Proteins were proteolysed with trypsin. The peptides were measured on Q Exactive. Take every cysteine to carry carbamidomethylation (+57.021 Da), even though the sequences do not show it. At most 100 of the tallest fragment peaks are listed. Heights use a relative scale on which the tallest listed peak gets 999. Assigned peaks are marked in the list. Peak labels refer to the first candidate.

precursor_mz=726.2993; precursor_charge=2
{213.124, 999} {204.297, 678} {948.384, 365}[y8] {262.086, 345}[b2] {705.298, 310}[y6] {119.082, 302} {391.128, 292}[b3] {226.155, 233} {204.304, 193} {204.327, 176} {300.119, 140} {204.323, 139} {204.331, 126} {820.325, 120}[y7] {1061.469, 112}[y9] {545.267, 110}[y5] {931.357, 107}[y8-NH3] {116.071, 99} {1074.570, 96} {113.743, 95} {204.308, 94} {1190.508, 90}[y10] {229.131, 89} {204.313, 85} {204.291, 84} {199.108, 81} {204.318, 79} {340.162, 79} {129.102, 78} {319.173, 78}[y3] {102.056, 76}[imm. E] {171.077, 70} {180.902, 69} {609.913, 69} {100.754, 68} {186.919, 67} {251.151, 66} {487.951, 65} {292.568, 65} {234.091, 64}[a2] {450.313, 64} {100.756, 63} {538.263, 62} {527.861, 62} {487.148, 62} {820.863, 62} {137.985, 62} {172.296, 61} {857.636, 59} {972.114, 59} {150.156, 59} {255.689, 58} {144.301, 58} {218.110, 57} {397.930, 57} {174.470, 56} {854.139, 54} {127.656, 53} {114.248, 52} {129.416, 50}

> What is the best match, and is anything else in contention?
* TCEIQDCPEGSR | very high